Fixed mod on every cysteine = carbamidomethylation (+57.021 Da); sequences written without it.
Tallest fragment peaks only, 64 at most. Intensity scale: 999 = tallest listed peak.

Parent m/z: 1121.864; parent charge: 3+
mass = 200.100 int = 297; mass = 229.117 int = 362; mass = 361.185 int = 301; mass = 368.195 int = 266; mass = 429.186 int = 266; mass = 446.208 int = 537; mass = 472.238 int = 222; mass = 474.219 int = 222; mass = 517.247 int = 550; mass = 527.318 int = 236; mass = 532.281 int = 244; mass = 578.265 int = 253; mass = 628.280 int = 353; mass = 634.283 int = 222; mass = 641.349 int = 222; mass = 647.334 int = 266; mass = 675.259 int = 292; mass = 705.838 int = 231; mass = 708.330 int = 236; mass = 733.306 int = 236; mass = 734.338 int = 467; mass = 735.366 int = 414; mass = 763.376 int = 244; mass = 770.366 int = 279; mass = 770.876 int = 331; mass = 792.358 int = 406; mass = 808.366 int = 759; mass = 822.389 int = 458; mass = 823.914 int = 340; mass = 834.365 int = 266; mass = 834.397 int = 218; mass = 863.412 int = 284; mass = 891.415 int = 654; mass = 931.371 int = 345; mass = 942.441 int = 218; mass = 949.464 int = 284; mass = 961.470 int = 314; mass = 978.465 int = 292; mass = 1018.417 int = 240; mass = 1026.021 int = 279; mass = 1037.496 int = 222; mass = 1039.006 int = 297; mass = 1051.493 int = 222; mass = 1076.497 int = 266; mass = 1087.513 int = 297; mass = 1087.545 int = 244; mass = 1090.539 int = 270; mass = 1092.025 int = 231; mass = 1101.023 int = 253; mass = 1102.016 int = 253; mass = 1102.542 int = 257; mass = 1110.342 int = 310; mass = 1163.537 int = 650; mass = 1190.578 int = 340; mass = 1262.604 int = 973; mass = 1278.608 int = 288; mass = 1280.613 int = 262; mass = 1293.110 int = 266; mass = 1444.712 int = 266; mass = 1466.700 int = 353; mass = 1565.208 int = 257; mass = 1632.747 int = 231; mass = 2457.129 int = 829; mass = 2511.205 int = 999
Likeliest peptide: VMNTAQYVDYEKDLVAGGFVSDDISNWQAK
Estimated probability: 0.90
Modified residues: none | Formula: C149H223N37O50S | Intensity explained: 39% | Backbone bonds with an ion: 11 of 29 | Protein's organism: Flavobacterium johnsoniae | Stretches of unproven order: M2-T4, Q6-Y7, D9-G17, G18-F19, D23-N26, W27-K30
Fragment ions:
ion	m/z
internal GGFV	361.185
b4-NH3	429.186
b4	446.208
y8-H2O²⁺	472.238
b5	517.247
y4	532.281
b6-NH3	628.280
b7	808.366
b17²⁺	949.464
y8	961.470
b19²⁺	1051.493
y9	1076.497
b20-H2O²⁺	1092.025
b20²⁺	1101.023
y10	1163.537
y11	1262.604
y23²⁺	1278.608
y13	1466.700
b28-NH3²⁺	1565.208
y29²⁺	1632.747
y22	2457.129

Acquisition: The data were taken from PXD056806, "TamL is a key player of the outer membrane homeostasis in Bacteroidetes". Sample organism: Flavobacterium johnsoniae. Sample details: medium: CYE medium. The proteins underwent trypsin digestion. Analysis was carried out on timsTOF Pro.